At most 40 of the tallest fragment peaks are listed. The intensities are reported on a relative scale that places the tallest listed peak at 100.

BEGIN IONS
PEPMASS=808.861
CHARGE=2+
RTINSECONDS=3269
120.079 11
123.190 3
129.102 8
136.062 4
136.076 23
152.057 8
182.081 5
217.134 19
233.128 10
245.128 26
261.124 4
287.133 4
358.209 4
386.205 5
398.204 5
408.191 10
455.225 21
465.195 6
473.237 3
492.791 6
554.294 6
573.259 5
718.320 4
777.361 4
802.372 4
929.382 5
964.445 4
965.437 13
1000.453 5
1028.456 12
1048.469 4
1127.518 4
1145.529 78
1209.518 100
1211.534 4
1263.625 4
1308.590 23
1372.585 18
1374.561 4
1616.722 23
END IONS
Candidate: FPYPM[Oxidation]YSRDYVY 90%
Molecular formula: C78H101N15O21S | Monoisotopic mass: 1615.7017 Da | Matched intensity: 69% | Bonds covered: 5 of 11 | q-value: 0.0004 | Observed mass: 1615.707 Da
Matched peaks:
immonium F	120.079
immonium Y	136.076
y1	182.081
a2	217.134
internal PY-28	233.128
b2	245.128
internal PY	261.124
b3	408.191
b11^2	718.320
y6	802.372
y7	965.437
y8-64	1048.469
y9-64	1145.529
y9	1209.518
y10-64	1308.590
y10	1372.585

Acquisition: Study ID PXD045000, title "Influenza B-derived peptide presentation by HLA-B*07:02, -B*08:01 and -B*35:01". The sample comes from Homo sapiens. Sample preparation did not include digestion with a protease. Measured on Q Exactive.